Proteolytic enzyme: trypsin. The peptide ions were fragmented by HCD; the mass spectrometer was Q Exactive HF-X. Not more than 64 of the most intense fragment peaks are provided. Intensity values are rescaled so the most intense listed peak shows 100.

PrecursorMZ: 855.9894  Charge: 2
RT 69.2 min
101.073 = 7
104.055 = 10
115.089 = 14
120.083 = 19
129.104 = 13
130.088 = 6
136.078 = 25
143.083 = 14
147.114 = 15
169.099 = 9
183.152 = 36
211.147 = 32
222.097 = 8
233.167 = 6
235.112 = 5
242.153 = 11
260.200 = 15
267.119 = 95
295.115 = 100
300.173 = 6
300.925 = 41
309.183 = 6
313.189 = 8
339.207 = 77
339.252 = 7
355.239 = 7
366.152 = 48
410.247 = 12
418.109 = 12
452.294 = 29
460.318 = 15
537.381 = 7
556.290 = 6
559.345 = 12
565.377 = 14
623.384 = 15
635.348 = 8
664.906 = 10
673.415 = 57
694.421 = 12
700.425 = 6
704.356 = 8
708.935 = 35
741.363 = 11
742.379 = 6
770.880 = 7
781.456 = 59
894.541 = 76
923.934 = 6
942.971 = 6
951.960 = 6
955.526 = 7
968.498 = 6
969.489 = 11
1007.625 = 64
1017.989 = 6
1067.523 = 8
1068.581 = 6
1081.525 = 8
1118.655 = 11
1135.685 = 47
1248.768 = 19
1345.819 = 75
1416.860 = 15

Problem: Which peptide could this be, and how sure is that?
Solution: MYAPLQILSAYSLLK
Probability correct: 99%
Next best: none in contention

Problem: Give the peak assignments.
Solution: b2 = 295.115; a2 = 267.119; int PLQ = 339.207; y8 = 894.541; y12 = 1345.819; y9 = 1007.625; y7 = 781.456; y12++ = 673.415; b3 = 366.152; y10 = 1135.685; int PL-CO = 183.152; y13++ = 708.935; int PL = 211.147; int PLQI = 452.294; immonium Y = 136.078; y11 = 1248.768; y5 = 623.384; y2 = 260.200; y1 = 147.114; y4 = 460.318; y13 = 1416.860; int PLQIL = 565.377; y1-H2O = 129.104; y10-H2O++ = 559.345; int APLQ = 410.247; y6 = 694.421; int LQ = 242.153; y10-NH3 = 1118.655; immonium M = 104.055; y12-NH3++ = 664.906; int AP = 169.099; b6 = 704.356; int LQI = 355.239; immonium Q = 101.073; y1-NH3 = 130.088; y13-NH3++ = 700.425; int YA = 235.112

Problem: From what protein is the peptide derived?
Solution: DNA polymerase III subunit alpha (KII88_07805, A0AB35G178, Leuconostoc gelidum), residues 1 to 15 (other genes whose proteins hold it: 2).

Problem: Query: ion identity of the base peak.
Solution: The signal at m/z 295.115 corresponds to b2, namely the first 2 residues (MY), charge 1+.